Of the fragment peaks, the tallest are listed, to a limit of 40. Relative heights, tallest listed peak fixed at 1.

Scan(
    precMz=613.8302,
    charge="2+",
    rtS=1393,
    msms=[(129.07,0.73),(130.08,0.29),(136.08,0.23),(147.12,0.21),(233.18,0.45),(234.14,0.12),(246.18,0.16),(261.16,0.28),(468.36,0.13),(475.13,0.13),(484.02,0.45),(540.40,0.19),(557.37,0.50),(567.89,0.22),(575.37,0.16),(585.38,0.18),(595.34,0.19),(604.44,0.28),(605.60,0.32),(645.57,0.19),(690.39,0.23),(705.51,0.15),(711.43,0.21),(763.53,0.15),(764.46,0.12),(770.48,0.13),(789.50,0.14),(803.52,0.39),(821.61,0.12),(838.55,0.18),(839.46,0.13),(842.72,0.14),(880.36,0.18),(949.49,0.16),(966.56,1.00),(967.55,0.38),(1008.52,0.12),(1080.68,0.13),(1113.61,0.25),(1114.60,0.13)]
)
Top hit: IFYIDRNASK [0.99]
Modifications: none | Molecular formula: C56H87N15O16 | Precursor error: +0.3 ppm | Share of listed intensity explained: 59% | Backbone bonds with an ion: 7 of 9 | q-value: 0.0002 | Organism: Homo sapiens
Explained peaks:
- 147.12: y1
- 234.14: y2
- 575.37: y5
- 690.39: y6
- 803.52: y7
- 966.56: y8
- 484.02: y8²⁺
- 1113.61: y9
- 557.37: y9²⁺
- 261.16: b2
- 1080.68: b9
- 129.07: y1-H2O
- 949.49: y8-NH3
- 233.18: a2
- 136.08: imm Y
- 967.55: y8 M+1
- 1114.60: y9 M+1

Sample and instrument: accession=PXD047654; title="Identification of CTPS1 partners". Biological source: Homo sapiens. The sample: strain: HEK293T; material: cells; extract: GFP-Trap immunoprecipitate, on-bead tryptic digest. Enzyme used for proteolysis: trypsin. The peptide ions were fragmented by HCD; the mass spectrometer was Orbitrap Fusion. Low-resolution MS/MS; allow 0.5 m/z on fragment masses.